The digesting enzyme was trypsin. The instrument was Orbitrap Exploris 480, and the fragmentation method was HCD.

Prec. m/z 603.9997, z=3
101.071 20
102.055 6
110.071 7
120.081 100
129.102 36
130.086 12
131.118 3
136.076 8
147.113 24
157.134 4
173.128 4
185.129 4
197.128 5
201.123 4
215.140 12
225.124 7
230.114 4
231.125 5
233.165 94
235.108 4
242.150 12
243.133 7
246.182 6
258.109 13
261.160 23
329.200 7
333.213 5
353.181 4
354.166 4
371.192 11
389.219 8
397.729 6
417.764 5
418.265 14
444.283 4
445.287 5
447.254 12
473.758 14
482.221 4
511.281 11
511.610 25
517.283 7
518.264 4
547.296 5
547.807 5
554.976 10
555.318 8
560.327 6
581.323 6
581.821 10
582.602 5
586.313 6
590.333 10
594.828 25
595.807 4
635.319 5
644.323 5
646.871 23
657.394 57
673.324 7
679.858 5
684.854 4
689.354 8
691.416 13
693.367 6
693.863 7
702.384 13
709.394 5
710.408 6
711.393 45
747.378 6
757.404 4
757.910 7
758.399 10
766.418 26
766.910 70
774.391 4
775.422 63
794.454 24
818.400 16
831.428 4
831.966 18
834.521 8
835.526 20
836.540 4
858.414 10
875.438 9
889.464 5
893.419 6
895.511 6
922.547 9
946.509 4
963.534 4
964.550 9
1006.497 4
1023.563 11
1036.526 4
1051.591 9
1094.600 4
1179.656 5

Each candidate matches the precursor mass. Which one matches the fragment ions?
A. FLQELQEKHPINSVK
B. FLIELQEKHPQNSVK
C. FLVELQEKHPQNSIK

FLQELQEKHPINSVK (A). b and y ions matched to peaks: 19 for A, 7 for B and 4 for C.

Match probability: 99%
Explained peaks: 101.071 is immonium Q | 102.055 is immonium E | 110.071 is immonium H | 120.081 is immonium F | 129.102 is y1-18 | 130.086 is y1-17 | 147.113 is y1 | 215.140 is int. EL-28 | 225.124 is int. EL-18 | 230.114 is int. QE-28 | 233.165 is a2 | 242.150 is int. LQ | 243.133 is int. EL | 246.182 is y2 | 258.109 is int. QE | 261.160 is b2 | 329.200 is y6(2+) | 333.213 is y3 | 353.181 is int. LQE-18 | 371.192 is int. LQE | 389.219 is b3 | 397.729 is y7(2+) | 447.254 is y4 | 517.283 is y13(3+) | 518.264 is b4 | 554.976 is y14(3+) | 581.323 is y10-18(2+) | 581.821 is y10-17(2+) | 590.333 is y10(2+) | 646.871 is y11(2+) | 657.394 is y6 | 702.384 is y12-18(2+) | 711.393 is y12(2+) | 766.418 is y13-18(2+) | 766.910 is y13-17(2+) | 774.391 is b13-17(2+) | 775.422 is y13(2+) | 794.454 is y7 | 831.966 is y14(2+) | 922.547 is y8 | 1051.591 is y9 | 1179.656 is y10